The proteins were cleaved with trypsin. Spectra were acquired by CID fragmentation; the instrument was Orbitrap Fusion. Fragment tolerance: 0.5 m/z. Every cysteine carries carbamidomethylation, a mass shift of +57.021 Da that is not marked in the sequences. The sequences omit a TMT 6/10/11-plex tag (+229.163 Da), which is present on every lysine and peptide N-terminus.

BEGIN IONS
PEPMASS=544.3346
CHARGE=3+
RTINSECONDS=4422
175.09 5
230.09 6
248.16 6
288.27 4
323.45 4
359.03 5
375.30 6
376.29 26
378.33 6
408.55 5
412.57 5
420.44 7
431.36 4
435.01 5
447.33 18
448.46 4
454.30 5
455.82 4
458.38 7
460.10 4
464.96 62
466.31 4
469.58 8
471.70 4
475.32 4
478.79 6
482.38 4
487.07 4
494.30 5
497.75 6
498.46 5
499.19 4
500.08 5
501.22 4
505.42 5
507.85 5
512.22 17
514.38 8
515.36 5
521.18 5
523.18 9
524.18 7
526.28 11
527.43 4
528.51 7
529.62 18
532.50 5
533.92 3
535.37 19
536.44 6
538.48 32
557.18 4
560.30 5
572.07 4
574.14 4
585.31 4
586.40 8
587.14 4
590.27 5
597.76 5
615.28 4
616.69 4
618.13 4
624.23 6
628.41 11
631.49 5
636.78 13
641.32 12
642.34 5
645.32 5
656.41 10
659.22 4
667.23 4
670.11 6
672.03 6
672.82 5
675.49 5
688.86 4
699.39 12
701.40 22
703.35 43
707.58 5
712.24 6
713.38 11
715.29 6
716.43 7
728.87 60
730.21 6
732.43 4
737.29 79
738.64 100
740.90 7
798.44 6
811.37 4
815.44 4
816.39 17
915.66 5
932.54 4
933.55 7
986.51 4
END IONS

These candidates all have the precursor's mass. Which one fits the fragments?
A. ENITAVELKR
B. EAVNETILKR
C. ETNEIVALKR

Candidate C, ETNEIVALKR. Totals of matched b and y ions: 10 for A, 9 for B and 19 for C.

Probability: 0.99
Annotation: [(175.09, "y1"), (464.96, "y6²⁺"), (529.62, "y7²⁺"), (532.50, "y2"), (538.48, "parent-H2O³⁺"), (636.78, "y9²⁺"), (699.39, "y4-NH3"), (703.35, "b4"), (716.43, "y4"), (728.87, "b9²⁺"), (816.39, "b5"), (986.51, "b7")]